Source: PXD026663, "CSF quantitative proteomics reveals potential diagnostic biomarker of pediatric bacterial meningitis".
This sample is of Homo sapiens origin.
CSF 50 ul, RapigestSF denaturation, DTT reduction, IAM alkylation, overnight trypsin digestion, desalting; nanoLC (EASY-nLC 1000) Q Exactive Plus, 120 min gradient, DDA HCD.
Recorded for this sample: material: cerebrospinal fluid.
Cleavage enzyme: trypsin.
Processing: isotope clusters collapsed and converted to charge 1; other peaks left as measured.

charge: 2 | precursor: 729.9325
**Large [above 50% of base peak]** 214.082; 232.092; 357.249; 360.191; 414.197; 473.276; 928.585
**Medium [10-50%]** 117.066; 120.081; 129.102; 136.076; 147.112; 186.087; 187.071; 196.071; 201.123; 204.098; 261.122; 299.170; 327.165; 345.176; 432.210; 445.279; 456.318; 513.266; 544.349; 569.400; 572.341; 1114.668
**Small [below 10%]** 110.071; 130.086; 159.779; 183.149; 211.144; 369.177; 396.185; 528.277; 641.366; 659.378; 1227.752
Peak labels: 147.112 y(1), 357.249 y(3), 456.318 y(4), 569.400 y(5), 928.585 y(8), 232.092 b(2), 345.176 b(3), 432.210 b(4), 129.102 y(1)-H2O, 130.086 y(1)-NH3, 214.082 b(2)-H2O, 327.165 b(3)-H2O, 414.197 b(4)-H2O, 513.266 b(5)-H2O, 117.066 a(1), 204.098 a(2), 183.149 internal PL-CO, 201.123 internal SL, 211.144 internal PL, 261.122 internal PY, 360.191 internal VPY, 473.276 internal PYVI, 572.341 internal PYVIV, 136.076 imm. Y
Putative peptide: [Carbamidomethyl]-SSLSVPYVIVPLK
Match confidence: 70%
Measured neutral mass: 1457.850 Da